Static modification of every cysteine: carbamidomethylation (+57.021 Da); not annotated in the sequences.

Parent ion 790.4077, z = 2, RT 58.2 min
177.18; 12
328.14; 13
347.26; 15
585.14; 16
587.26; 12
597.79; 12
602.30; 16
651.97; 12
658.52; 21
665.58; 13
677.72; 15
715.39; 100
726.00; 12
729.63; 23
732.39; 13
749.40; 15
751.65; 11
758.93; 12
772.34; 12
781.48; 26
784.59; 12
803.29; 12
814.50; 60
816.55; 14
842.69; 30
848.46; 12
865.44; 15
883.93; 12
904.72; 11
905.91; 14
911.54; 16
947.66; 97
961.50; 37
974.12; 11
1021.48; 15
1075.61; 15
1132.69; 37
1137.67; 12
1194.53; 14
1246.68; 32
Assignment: GFENGNFVGPTILSK
Match probability: 99%
Theoretical neutral mass: 1578.8042 Da
Precursor error: -2.1 ppm
Bond coverage: 8 of 14
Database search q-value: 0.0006
Protein match: methylmalonate-semialdehyde dehydrogenase (CoA acylating) (ALDH6A1, A0A6J0UXF8)
Residues: 394-408
Protein's organism: Pogona vitticeps
Measured neutral mass: 1578.801 Da
Order not fixed by the main ion series: G1-E3, P10-I12, L13-K15
Annotated peaks:
a2	177.18
y3	347.26
b6-NH3	602.30
y6	658.52
y7	715.39
p-H2O++	781.48
y8	814.50
b8	865.44
y9	961.50
y10	1075.61
y11	1132.69
y12	1246.68

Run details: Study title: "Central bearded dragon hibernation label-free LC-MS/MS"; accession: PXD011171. The biological material was derived from Pogona vitticeps. Protease for the digest: trypsin. Data acquired on Orbitrap Fusion Lumos. Fragment tolerance: 0.5 m/z.